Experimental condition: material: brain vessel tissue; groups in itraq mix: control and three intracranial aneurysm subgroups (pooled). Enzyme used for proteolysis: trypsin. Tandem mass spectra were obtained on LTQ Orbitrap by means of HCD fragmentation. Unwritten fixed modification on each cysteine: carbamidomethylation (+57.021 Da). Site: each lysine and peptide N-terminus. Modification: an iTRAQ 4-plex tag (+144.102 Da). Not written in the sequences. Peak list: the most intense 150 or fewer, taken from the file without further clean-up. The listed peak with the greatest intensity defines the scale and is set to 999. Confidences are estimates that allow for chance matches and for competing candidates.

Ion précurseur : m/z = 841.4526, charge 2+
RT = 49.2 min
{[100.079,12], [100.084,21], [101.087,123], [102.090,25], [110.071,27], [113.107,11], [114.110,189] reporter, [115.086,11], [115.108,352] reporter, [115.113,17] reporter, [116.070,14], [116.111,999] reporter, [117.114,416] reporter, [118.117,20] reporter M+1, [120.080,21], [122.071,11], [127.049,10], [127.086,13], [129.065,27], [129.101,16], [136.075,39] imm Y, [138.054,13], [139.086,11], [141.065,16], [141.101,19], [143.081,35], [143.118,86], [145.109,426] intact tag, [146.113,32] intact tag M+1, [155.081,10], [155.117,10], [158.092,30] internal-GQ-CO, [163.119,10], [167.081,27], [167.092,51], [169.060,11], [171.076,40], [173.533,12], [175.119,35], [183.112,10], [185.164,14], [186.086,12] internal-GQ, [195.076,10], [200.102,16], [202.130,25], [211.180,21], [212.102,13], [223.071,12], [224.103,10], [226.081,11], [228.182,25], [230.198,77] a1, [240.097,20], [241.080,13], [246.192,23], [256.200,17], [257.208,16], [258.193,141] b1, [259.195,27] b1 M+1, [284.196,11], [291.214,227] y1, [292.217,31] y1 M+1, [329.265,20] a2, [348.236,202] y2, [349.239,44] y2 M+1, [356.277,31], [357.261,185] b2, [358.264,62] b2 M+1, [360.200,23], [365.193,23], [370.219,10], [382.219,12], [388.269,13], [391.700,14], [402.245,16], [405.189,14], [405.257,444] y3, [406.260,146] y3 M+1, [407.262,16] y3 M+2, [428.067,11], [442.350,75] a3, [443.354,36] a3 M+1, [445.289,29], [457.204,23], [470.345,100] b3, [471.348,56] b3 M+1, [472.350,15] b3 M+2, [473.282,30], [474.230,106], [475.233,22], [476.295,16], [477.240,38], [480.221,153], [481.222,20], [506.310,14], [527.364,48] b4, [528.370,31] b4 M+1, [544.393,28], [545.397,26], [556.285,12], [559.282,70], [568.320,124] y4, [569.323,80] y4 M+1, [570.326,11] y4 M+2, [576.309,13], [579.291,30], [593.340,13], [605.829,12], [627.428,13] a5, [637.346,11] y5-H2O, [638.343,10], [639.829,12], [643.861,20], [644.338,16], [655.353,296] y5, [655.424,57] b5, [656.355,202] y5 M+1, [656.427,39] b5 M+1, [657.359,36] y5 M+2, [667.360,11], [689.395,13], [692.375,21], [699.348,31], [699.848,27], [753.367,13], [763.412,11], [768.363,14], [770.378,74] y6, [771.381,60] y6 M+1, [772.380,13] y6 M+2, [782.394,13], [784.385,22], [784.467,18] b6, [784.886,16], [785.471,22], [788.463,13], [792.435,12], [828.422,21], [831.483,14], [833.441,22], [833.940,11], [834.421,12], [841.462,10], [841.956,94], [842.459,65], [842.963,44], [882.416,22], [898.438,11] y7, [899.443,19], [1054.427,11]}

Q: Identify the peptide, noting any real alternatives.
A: IVLGQEQDSYGGK, confident

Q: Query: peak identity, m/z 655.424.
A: The identity of the m/z 655.424 peak is b5: the first 5 residues (IVLGQ), charge 1+.

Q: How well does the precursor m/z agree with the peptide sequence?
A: Using the theoretical m/z of 841.4536, one obtains an error of -1.2 ppm.

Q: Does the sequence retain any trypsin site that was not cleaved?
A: Zero.